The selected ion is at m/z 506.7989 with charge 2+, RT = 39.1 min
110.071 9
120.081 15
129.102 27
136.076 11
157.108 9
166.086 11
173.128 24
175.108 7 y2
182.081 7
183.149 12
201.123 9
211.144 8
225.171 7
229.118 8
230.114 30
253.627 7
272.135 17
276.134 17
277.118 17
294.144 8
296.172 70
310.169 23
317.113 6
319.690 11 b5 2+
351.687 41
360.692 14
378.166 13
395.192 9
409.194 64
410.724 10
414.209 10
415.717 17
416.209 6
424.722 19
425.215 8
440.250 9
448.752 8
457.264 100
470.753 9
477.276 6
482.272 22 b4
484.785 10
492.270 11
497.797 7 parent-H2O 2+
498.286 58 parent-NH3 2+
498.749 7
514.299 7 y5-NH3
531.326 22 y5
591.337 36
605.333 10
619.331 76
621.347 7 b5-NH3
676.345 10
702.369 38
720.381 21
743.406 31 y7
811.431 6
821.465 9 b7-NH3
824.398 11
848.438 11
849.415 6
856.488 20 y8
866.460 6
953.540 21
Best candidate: RLPDRVTGV [0.99]
Mods: none | Formula: C43H77N15O13 | Precursor error: +0.7 ppm | Bond coverage: 5 of 8 | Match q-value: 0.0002 | Protein's organism: Homo sapiens

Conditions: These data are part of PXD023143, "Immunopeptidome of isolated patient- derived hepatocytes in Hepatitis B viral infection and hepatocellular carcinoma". The biological material was derived from Homo sapiens. Recorded for this sample: extract: HLA-I bound peptides (immunoprecipitation). Protease digestion: not performed. Run on Orbitrap Fusion Lumos, fragmented with HCD.